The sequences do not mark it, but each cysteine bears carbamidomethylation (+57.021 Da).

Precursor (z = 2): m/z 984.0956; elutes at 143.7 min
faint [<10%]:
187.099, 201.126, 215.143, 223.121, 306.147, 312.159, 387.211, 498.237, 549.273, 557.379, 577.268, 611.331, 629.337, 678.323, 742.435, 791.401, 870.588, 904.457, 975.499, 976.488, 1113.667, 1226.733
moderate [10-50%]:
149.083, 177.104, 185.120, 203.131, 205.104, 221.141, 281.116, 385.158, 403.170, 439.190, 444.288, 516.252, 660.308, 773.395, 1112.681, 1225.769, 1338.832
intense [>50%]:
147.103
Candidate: ELCLLLLNQSLLLPSLK
How sure: 90%
Theoretical neutral mass: 1966.1537 Da | Matched intensity: 26% | Cleavages seen: 7 of 16 | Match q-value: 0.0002 | Neutral mass: 1966.177 Da
Peaks accounted for:
y4+	444.288
y5+ +L	557.379
y10+	1112.681
y11+ +L	1225.769
b3+ +ELC	403.170
b4+ +L	516.252
b5+ +L	629.337
b6+ +L	742.435
b3-H2O+	385.158
b5-H2O+	611.331
a2+	215.143
internal-LCL	387.211

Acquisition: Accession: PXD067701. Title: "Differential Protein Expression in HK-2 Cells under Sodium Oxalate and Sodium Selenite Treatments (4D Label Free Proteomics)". Sample organism: Homo sapiens. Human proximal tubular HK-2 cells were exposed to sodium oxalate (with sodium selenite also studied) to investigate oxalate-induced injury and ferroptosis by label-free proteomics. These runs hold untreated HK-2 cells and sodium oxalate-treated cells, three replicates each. Sample details: strain: HK-2; material: cells; treatment: sodium oxalate. The digest was prepared with trypsin. Note that the data were acquired on Q Exactive with HCD fragmentation.